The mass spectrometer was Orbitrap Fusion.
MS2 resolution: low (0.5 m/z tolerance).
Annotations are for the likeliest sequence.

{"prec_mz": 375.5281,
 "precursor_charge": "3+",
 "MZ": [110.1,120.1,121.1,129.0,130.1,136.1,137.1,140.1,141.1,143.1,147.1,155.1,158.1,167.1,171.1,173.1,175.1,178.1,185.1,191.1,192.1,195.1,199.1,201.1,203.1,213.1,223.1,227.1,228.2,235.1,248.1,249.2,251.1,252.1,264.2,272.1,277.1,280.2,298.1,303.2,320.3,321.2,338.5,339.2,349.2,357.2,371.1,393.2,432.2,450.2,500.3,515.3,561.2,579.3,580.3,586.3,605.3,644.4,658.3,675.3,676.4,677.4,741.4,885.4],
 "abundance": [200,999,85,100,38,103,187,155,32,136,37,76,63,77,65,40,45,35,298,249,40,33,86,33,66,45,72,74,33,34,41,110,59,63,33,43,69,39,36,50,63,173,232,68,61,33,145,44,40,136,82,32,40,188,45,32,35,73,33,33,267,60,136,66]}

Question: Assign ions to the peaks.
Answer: y1+ (185.1) | y2+ (321.2) | y3+ (450.2) | y4+ (579.3) | y5+ (676.4) | b2++ (110.1) | b6+ (675.3) | y1-H2O+ (167.1) | y2-H2O+ (303.2) | y3-H2O+ (432.2) | y4-H2O+ (561.2) | b2-H2O+ (201.1) | a2+ (191.1) | b6++ or y5++ (338.5) | Imm-F (120.1) | y4+ iso1 (580.3) | y5+ iso1 (677.4)

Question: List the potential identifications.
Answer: {"AFETPEEK(+8)R(+10)": "very strong, 98%"}

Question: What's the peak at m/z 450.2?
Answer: The identity of the m/z 450.2 peak is y3+: the last 3 residues (EKR), charge 1+.

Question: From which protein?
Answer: Splicing factor Cactin (CACTIN, Q8WUQ7), residues 159 to 167.

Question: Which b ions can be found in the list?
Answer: b2 and b6.

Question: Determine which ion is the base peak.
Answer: Ion Imm-F is the peak at m/z 120.1: the immonium ion of phenylalanine.